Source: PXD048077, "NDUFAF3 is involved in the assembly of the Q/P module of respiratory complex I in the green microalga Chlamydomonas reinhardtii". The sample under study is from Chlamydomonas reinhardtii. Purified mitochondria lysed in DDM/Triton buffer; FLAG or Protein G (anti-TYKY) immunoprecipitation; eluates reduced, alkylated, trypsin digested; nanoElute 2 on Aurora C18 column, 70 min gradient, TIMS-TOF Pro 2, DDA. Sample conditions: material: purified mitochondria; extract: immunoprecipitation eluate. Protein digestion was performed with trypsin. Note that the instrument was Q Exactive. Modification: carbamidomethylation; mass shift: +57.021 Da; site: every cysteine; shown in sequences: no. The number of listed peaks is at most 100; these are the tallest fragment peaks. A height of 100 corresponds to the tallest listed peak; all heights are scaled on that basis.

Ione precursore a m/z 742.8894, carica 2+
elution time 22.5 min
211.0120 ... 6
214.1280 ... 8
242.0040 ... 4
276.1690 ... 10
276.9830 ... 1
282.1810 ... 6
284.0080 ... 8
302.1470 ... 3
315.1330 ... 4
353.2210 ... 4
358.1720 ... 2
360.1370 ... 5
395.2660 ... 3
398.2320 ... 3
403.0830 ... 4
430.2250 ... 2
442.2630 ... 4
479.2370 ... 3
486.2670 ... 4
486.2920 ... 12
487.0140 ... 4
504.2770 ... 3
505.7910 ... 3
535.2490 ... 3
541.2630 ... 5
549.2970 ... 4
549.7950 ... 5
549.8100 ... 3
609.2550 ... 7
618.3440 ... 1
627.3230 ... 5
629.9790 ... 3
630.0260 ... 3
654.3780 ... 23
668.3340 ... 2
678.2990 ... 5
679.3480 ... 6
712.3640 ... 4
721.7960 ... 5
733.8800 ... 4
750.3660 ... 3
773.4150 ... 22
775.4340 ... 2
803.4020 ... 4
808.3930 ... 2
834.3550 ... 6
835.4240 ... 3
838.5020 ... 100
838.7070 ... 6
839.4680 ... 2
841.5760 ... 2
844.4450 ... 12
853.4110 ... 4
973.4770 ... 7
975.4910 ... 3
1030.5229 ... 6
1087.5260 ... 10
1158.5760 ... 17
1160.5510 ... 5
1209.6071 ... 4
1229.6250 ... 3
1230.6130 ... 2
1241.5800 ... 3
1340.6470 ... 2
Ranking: {"LAAAAGGEAPTALN(deam)TR": "98%"}
PTMs: deamidation on N14
Explained intensity: 25%
Bonds covered: 9 of 15
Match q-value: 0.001
Fragment ions: 276.1690 y2+, 398.2320 b5+, 486.2670 y4-H2O+, 504.2770 y4+, 712.3640 b9+, 733.8800 parent-H2O++, 773.4150 y7+, 844.4450 y8+, 973.4770 y9+, 1030.5229 y10+, 1087.5260 y11+, 1158.5760 y12+, 1209.6071 b14+, 1229.6250 y13+